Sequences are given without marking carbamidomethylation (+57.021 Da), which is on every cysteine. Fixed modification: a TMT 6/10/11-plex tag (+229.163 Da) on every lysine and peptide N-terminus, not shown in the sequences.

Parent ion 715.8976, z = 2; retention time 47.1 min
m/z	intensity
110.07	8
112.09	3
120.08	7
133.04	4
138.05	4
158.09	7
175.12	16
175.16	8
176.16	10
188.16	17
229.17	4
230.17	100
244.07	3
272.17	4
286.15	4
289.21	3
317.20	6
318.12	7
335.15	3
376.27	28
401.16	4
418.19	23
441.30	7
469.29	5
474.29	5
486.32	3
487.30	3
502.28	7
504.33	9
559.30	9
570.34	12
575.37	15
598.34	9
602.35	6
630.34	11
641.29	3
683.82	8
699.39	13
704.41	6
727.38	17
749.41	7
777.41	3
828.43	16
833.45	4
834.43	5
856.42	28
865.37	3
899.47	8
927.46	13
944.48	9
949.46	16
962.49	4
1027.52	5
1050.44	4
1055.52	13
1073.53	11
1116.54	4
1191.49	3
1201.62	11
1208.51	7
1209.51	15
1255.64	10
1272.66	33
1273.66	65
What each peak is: [(376.27, "y1 +K"), (504.33, "y2 +Q"), (575.37, "y3 +A"), (704.41, "y4 +E"), (727.38, "b5"), (856.42, "b6 +E"), (927.46, "b7 +A"), (1055.52, "b8 +Q"), (486.32, "y2-18"), (487.30, "y2-17"), (699.39, "a5"), (828.43, "a6"), (899.47, "a7"), (1027.52, "a8"), (230.17, "tag ion")]
Peptide call: EPSSPEAQK (0.98)
Bond coverage: 4 of 8
Protein: F-box only protein 41 (FBXO41, Q8TF61)
Species: Homo sapiens
Precursor neutral mass: 1429.781 Da

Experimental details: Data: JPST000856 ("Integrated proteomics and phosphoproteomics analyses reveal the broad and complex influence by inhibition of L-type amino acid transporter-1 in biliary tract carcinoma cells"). The biological source of the sample is Homo sapiens. Sample details: strain: KKU-213; material: biliary tract cancer cells; extract: whole proteome. Protease used: trypsin. The instrument used was Q Exactive.